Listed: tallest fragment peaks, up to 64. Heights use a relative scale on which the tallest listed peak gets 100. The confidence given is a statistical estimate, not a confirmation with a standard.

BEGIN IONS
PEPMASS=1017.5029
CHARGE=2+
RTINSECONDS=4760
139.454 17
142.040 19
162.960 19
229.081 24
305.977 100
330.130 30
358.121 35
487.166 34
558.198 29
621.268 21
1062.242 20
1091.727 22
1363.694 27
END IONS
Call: [+42.0106]-DAEEAISQTIDTIVDMIK (40%)
Measured neutral mass: 2032.991 Da
Peaks accounted for:
* 229.081 = b2
* 330.130 = a3
* 358.121 = b3
* 487.166 = b4
* 558.198 = b5
* 1363.694 = y12

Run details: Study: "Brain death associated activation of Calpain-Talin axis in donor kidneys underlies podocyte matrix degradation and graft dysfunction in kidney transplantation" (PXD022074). Sample from Homo sapiens. Digestion protease: trypsin. Spectra were acquired on Q Exactive HF.